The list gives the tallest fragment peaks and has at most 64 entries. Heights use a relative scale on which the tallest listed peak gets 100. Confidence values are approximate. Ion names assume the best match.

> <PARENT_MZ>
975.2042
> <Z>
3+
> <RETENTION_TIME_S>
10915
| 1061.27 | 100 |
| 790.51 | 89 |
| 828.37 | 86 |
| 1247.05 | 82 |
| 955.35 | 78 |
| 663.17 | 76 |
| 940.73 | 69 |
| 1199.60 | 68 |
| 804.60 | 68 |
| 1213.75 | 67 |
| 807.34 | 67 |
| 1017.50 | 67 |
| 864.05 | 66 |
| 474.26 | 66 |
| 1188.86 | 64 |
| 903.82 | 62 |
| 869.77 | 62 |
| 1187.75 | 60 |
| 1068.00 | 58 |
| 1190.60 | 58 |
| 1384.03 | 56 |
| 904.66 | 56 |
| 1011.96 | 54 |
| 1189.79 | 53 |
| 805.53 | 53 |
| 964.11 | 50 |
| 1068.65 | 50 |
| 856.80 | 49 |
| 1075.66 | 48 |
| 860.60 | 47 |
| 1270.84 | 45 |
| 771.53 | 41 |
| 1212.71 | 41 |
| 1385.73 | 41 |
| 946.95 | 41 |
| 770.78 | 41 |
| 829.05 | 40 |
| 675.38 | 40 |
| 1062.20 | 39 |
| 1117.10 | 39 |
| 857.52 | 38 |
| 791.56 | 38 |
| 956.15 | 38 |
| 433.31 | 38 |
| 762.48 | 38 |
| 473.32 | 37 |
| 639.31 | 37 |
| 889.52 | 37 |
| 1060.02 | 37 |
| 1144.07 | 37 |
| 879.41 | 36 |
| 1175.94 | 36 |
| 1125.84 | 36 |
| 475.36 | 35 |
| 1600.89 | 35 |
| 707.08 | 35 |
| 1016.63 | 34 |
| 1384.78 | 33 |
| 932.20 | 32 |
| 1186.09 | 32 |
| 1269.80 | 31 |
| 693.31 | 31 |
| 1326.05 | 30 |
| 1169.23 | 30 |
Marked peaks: 433.31 [y2 +GK(+229.16)], 804.60 [y5 +EEL], 903.82 [y6 +V], 1016.63 [y7 +L], 1212.71 [y9 +PV], 1269.80 [y10 +G], 1384.03 [y11 +N], 1068.00 [y18 2+], 790.51 [b5], 889.52 [b6 +V], 1187.75 [b9 +QGI], 663.17 [b10 2+ +H], 828.37 [b13 2+ +SEN], 856.80 [b14 2+ +G], 675.38 [y4 or b4], 791.56 [b5 iso1]
Proposed sequence: (+229.16)-FLNADVQGIHSENGPVLVEELGK(+229.16) - firm
PTMs: a TMT 6/10/11-plex tag on the N-terminus and a TMT 6/10/11-plex tag on K23; Calculated monoisotopic mass: 2922.5857 Da; Precursor error: +1.7 ppm; Intensity explained: 27%; Bond coverage: 11 of 22; Protein match: OTU domain-containing protein 4 (OTUD4, Q01804); Measured neutral mass: 2922.591 Da

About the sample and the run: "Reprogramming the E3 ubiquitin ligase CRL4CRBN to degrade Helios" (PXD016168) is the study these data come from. The sample under study is from Homo sapiens. Experimental condition: run type: fraction series; strain: Jurkat; material: cells; health: T-cell acute lymphoblastic leukemia cell line; time: 4 hours; tmt channels: vehicle (DMSO) x3, ALV1 1 µM, ALV2 1 µM; fraction: 10. Protease used: trypsin. Instrument used: Orbitrap Fusion Lumos. Fragmentation used: CID. Fragments were measured at unit resolution, so match them within 0.5 m/z.